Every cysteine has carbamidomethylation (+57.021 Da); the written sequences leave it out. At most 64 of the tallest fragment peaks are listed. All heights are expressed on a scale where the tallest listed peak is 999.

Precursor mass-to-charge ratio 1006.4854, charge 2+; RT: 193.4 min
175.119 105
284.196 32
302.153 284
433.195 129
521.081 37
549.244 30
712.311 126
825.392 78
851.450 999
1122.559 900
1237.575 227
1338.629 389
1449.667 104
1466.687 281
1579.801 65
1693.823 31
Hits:
- LGMMLQTDPTVIYGMGER - 0.99
Modifications: none
Intensity explained: 72%
Bonds covered: 10 of 17
Protein: Endolytic murein transglycosylase (yceG, Q88LL2)
Residues: 248-265
Protein's organism: Pseudomonas putida
Observed mass: 2010.956 Da
Annotated peaks: 175.119 (y1+); 549.244 (y5+); 712.311 (y6+); 825.392 (y7+); 1122.559 (y10+); 1237.575 (y11+); 1338.629 (y12+); 1466.687 (y13+); 1579.801 (y14+); 302.153 (b3+); 433.195 (b4+); 1449.667 (y13-NH3+); 1693.823 (y15-NH3+)

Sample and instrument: Organism: Pseudomonas putida KT2440. Experimental condition: strain: PaW85 (KT2440 isogenic); material: whole cells; genotype: wild type; medium: M9 glucose + casamino acids; time: mid-log phase. The digestion used trypsin. The instrument used was LTQ Orbitrap XL.